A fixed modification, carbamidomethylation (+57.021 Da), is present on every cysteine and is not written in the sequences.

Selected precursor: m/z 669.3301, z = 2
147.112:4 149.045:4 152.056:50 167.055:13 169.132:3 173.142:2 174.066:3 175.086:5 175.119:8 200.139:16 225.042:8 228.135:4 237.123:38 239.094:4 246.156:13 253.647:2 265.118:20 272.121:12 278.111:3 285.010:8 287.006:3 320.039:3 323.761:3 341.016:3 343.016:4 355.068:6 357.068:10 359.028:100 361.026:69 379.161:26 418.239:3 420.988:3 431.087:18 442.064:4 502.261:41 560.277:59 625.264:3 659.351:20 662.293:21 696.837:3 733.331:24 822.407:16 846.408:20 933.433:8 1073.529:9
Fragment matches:
147.112: y1 +K
502.261: y5
662.293: y6 +C
733.331: y7 +A
846.408: y8 +I
1073.529: y10 +NI
265.118: b2 +TY
379.161: b3 +N
933.433: b8
237.123: a2
Top candidate: TYNIIACPNSGK
Est. probability: 0.99
PTMs: only the fixed ones
Matched intensity: 30%
Bonds covered: 8 of 11
Precursor neutral mass: 1336.646 Da
Stretches of unproven order: T1-Y2, N9-G11

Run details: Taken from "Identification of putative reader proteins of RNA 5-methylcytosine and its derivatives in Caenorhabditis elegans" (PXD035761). Taxon: Caenorhabditis elegans. Sample conditions: material: whole worm lysate, RNA bait pulldown; time: gravid adult; medium: NGM plates with E. coli HB101. Protease used: trypsin. Data were collected on Q Exactive. Note that fragments of known charge are reported as if singly charged.